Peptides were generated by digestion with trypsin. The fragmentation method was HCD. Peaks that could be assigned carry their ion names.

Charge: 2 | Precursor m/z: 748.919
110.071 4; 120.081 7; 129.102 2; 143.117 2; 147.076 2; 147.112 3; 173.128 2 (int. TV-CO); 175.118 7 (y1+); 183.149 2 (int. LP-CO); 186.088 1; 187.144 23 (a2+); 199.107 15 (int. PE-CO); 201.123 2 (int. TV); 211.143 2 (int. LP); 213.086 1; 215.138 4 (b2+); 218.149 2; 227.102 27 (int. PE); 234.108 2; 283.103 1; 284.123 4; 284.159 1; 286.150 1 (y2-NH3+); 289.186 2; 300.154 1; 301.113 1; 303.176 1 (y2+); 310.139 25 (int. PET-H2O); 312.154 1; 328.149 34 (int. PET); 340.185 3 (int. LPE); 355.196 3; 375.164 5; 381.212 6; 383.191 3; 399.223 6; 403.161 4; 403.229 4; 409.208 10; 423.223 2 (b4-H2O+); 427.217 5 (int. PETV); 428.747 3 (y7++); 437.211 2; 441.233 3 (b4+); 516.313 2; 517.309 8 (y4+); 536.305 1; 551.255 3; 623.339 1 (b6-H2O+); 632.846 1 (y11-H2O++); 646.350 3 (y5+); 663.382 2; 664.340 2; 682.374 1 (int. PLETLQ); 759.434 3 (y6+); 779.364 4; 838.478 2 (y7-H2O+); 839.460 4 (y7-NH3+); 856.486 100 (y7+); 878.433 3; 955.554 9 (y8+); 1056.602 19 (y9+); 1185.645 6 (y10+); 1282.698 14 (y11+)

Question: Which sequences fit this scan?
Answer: TLPETVPLETLQR
Assignment confidence: 99%

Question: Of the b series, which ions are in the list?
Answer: b2 and b4.

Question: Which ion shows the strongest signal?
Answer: Identity of m/z 856.486: y7+ - the last 7 residues (PLETLQR), charge 1+.

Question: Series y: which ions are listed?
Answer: y1, y2, y4, y5, y6, y7, y8, y9, y10 and y11.

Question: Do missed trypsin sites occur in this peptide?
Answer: None.